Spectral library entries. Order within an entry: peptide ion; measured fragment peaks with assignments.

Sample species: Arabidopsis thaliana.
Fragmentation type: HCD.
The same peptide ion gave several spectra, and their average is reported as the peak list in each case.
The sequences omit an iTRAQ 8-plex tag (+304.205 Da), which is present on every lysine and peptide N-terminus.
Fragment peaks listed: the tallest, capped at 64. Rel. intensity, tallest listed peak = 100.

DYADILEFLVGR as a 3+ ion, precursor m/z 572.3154
136.075 [23%] [immonium Y] 158.092 [12%] [y1-17]
175.118 [24%] [y1] 185.164 [8%]
201.123 [6%] 201.184 [10%]
203.183 [5%] 215.113 [14%] [y2-17]
215.139 [10%] [int(LE-28)] 219.194 [5%]
231.112 [5%] 232.140 [18%] [y2]
233.164 [14%] [int(FL-28)] 243.133 [18%] [int(LE)]
249.122 [14%] [int(EF-28)] 261.159 [11%] [int(FL)]
277.118 [15%] [int(EF)] 314.182 [10%] [y3-17]
331.208 [23%] [y3] 390.201 [13%] [int(LEF)]
420.234 [69%] [b1] 444.292 [18%] [y4]
555.302 [9%] [a2] 582.314 [9%]
583.297 [26%] [b2] 591.360 [33%] [y5]
654.335 [15%] [b3] 702.393 [5%] [y6-18]
720.402 [26%] [y6] 768.360 [5%]
769.362 [100%] [b4] 833.484 [12%] [y7]
882.447 [11%] [b5]
ID confidence: 99%

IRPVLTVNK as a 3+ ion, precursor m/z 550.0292
101.088 [7%] 109.479 [6%]
110.071 [26%] 129.102 [17%]
130.069 [7%] 130.086 [9%]
132.072 [7%] 136.075 [12%]
139.087 [8%] 141.093 [19%]
143.100 [23%] 145.108 [20%]
147.107 [11%] 153.111 [11%]
157.097 [7%] 159.104 [17%]
161.111 [24%] 163.111 [15%]
165.118 [11%] 169.133 [27%]
173.128 [13%] 187.126 [8%]
197.128 [12%] 201.184 [100%]
203.183 [41%] 205.190 [19%]
219.194 [38%] 221.194 [15%]
223.201 [9%] 226.119 [6%]
253.166 [12%] 287.701 [10%] [b2(2+)]
305.211 [14%] [cleaved tag] 327.715 [10%] [b3-17(2+)]
330.148 [11%] 371.764 [27%]
376.247 [9%] 385.761 [15%] [b4(2+)]
418.295 [27%] [b1] 428.307 [18%]
442.304 [14%] [b5(2+)] 451.315 [18%] [y1]
470.812 [7%] 478.830 [11%]
483.822 [17%] [b6-18(2+)] 492.828 [12%] [b6(2+)]
532.375 [9%] 548.370 [11%]
557.369 [37%] [b2-17] 565.357 [10%] [y2]
574.392 [8%] [b2] 742.523 [9%] [a4]
753.497 [14%] [b4-17] 770.523 [6%] [b4]
855.601 [10%] [a5] 866.578 [7%] [b5-17]
883.602 [7%] [b5] 940.622 [9%]
956.654 [15%] [a6] 966.632 [10%] [b6-18]
984.646 [10%] [b6] 1055.725 [12%]
1198.751 [6%] 1199.757 [6%]
ID confidence: 99%

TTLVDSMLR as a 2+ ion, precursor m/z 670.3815
104.053 [9%] [immonium M] 106.738 [5%]
109.479 [6%] 109.502 [6%]
109.510 [13%] 111.261 [5%]
136.075 [6%] 139.086 [5%]
140.793 [9%] 140.819 [5%]
141.094 [8%] 143.099 [6%]
145.103 [8%] 156.113 [6%]
157.098 [6%] 158.092 [16%] [y1-17]
159.103 [7%] 161.110 [6%]
163.111 [5%] 171.064 [5%]
175.119 [84%] [y1] 183.857 [4%]
183.893 [11%] 183.929 [7%]
185.092 [5%] 191.085 [8%] [int(SM-28)]
201.184 [30%] 203.184 [14%]
205.190 [10%] 215.140 [8%] [int(TL)]
217.135 [6%] 219.081 [7%] [int(SM)]
219.195 [10%] 245.095 [5%]
250.297 [9%] 271.110 [8%]
271.176 [32%] [y2-17] 288.204 [18%] [y2]
298.176 [18%] 302.134 [7%] [int(VDS)]
316.097 [8%] 360.331 [4%]
360.429 [22%] 360.528 [8%]
362.230 [6%] 388.247 [13%]
406.256 [6%] [b1] 418.286 [7%]
419.245 [6%] [y3] 488.261 [7%] [y4-18]
489.286 [8%] 506.275 [100%] [y4]
507.263 [5%] 507.321 [6%]
563.174 [10%] 602.390 [8%] [b3-18]
620.388 [16%] [b3] 621.297 [10%] [y5]
643.949 [6%] 719.471 [5%] [b4]
720.373 [12%] [y6] 833.455 [7%] [y7]
834.491 [7%] [b5] 1035.550 [19%]
ID confidence: 99%